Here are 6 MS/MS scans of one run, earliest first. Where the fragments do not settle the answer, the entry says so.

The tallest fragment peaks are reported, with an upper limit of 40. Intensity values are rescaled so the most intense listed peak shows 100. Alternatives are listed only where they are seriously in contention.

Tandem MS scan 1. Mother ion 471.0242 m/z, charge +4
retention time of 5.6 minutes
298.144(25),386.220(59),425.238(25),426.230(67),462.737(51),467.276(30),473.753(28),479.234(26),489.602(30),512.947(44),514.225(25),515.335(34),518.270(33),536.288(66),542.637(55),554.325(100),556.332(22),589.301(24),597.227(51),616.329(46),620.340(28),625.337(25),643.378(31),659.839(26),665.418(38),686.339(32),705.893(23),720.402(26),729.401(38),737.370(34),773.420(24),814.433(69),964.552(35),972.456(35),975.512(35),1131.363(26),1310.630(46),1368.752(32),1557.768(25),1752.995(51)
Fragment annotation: y6 643.378; y10^2+ 536.288; y16 1752.995; b5 554.325; y13-NH3^2+ 720.402
Best candidate: KKPAEKKPTTEEKKPAA (prob. 90%)
Mods: none
Bonds covered: 4 of 16

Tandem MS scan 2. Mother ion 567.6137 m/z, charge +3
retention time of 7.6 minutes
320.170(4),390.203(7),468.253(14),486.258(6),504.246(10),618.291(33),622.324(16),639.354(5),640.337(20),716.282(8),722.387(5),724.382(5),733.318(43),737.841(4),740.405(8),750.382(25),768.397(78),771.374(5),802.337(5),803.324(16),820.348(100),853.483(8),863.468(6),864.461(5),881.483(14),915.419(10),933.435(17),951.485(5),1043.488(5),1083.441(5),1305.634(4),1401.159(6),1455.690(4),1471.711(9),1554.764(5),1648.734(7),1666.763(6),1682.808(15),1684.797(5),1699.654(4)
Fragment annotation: y3 390.203; y4 504.246; y5 618.291; y6 733.318; y7 820.348; y8 933.435; b4 486.258; b6 640.337; b7 768.397; b8 881.483; b14 1554.764; y6-NH3 716.282; y7-H2O 802.337; y7-NH3 803.324; y8-H2O 915.419; y9-H2O 1043.488; y13-NH3 1455.690; b4-H2O 468.253; b6-H2O 622.324; b7-H2O 750.382; b8-H2O 863.468; b8-NH3 864.461; b9-NH3 951.485; a7 740.405; a8 853.483
Best candidate: EVRTPGQLSDNNSRQ (prob. 99%)
Mods: none
Bonds covered: 9 of 14

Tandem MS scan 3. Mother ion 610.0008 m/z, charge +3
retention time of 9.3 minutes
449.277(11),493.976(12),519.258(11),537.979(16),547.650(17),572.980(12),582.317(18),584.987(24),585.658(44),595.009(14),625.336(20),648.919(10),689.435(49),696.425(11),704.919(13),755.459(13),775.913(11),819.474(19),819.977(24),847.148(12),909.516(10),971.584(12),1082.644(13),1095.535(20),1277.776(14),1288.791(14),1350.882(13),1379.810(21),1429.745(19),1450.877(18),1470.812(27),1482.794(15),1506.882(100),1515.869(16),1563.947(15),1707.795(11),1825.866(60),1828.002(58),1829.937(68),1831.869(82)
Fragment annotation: b12^2+ 689.435; b13 1506.882; b14^2+ 819.474; y13-NH3 1482.794; prec 1828.002; b14^2+ 13C 819.977
Best candidate: AEKRIKVEKPVVEMDG (prob. 60%)

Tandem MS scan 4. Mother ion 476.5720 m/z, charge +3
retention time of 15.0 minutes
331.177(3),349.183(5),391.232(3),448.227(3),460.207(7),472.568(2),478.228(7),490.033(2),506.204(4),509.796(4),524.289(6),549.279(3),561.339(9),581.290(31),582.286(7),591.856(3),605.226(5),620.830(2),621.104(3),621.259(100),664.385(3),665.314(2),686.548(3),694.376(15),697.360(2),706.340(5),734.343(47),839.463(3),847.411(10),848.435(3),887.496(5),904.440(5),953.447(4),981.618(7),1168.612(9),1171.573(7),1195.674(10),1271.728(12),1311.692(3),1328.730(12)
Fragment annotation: y5 581.290; y6 694.376; b5 621.259; b6 734.343; b8 904.440; int GKY 349.183; int KYV 391.232
Best candidate: FRDSDILGKYVD (prob. 90%)
Mods: none
Bonds covered: 4 of 11

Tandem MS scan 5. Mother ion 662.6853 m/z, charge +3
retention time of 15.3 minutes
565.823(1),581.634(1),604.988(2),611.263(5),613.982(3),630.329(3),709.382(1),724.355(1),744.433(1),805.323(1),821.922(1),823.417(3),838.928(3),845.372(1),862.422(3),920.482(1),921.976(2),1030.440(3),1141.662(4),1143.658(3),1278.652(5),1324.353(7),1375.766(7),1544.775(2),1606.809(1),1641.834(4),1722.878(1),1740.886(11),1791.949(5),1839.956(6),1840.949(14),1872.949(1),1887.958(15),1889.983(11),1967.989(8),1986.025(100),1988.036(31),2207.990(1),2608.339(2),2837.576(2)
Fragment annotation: y6 744.433; y10 1141.662; y12 1375.766; y17^3+ 630.329; b6 611.263; b8 845.372; b10 1030.440; b15 1641.834; b16 1740.886; b17 1839.956; b17^2+ 920.482; b16-H2O 1722.878; prec 1986.025
Best candidate: PPDATEPHGQLVRDKVVQ (prob. 90%)
Mods: none
Bonds covered: 8 of 17

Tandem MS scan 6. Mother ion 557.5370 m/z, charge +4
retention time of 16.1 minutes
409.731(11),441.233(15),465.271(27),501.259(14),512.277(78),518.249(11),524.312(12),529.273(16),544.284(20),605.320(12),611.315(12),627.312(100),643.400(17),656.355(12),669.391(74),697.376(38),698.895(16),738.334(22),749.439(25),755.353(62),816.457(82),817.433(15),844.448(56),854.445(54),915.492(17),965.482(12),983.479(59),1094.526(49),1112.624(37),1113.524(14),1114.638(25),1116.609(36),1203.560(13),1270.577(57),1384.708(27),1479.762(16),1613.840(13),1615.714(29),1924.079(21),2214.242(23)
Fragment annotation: y5 627.312; y7 854.445; y8 983.479; y11 1270.577; b6 697.376; b7 844.448; y6-NH3 738.334; y8-H2O 965.482; y9-H2O 1094.526; b3-NH3 441.233
Best candidate: (+42.01)-MKRAPAFLSAEEVQDHLRS (prob. 90%)
Mods: acetylation on the N-terminus
Bonds covered: 6 of 18

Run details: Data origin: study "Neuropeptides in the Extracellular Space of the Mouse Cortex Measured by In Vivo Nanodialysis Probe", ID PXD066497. Taxonomy: Mus musculus. Digestion enzyme: none used. Tandem mass spectra were obtained on timsTOF Pro.